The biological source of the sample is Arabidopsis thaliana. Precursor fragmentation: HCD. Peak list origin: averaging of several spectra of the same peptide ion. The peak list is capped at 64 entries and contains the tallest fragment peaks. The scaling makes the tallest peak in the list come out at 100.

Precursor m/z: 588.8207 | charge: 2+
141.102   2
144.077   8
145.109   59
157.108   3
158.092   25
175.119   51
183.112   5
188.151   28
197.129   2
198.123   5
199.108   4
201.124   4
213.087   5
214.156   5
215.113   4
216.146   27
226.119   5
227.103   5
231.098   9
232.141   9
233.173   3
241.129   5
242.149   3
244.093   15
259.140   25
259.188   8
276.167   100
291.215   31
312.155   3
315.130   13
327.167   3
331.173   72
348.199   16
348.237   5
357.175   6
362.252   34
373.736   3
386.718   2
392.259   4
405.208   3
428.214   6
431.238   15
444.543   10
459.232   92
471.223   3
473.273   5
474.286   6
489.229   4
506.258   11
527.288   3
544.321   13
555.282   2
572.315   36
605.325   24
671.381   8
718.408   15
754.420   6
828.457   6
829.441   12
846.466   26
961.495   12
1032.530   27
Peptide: [iTRAQ4plex]-ADQIVTETR - 99%
PTMs: an iTRAQ 4-plex tag on the N-terminus; Molecular formula: C46[13C]3H85N14[15N]O18; Share of listed intensity explained: 75%; Bonds covered: 8 of 8; Protein: Glutamyl-tRNA(Gln) amidotransferase subunit B, chloroplastic/mitochondrial (GATB, Q9FV81); Order not fixed by the main ion series: none
Labelled peaks:
ion	m/z
intact tag	145.109
y1-H2O	157.108
y1-NH3	158.092
y1	175.119
internal VT-H2O	183.112
a1	188.151
internal VT	201.124
internal TE-H2O	213.087
internal QI-CO	214.156
b1	216.146
internal TE	231.098
internal QI	242.149
internal DQ	244.093
y2-NH3	259.140
y2	276.167
b2	331.173
internal DQI	357.175
y3	405.208
a3	431.238
b3	459.232
y4-NH3	489.229
y4	506.258
a4	544.321
b4	572.315
y5	605.325
b5	671.381
y6	718.408
b6-H2O	754.420
y7-H2O	828.457
y7-NH3	829.441
y7	846.466
y8	961.495